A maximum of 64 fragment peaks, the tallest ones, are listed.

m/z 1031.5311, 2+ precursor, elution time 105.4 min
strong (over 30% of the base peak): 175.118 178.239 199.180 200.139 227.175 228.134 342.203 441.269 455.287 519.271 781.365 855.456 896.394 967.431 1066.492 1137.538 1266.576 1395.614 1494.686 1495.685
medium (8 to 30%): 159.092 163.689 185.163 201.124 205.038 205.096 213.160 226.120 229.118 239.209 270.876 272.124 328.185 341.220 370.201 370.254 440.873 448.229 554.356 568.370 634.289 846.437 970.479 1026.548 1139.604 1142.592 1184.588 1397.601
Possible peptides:
#1 ILLDLVEEAVADFDAC(cam)IR, 0.98
Modified residues: carbamidomethylation on C16; Formula: C91H148N22O30S; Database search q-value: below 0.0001; Precursor neutral mass: 2061.048 Da; Residues whose order the peaks leave open: L3-D4, C16-I17
Peak labels: [(967.431, "y8"), (1395.614, "y12"), (519.271, "y4"), (342.203, "int LLD"), (781.365, "y6"), (227.175, "b2"), (199.180, "a2"), (455.287, "b4"), (1137.538, "y10"), (1266.576, "y11"), (1066.492, "y9"), (1495.685, "y13 isotope"), (175.118, "y1"), (441.269, "int LDLV"), (896.394, "y7"), (1494.686, "y13"), (568.370, "b5"), (328.185, "int DLV"), (634.289, "y5"), (185.163, "int LV-28"), (229.118, "int LD"), (213.160, "int LV"), (448.229, "y3"), (201.124, "int LD-28")]

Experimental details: Organism of origin: Mus musculus. The sample: strain: C57; material: sensorimotor cortex homogenate; treatment: alpha-synuclein preformed fibrils; time: 3 months post-injection; extract: phosphopeptide enrichment (PolyMAC). Enzyme: trypsin. Instrument used: Orbitrap Fusion Lumos. Fragmentation used: HCD.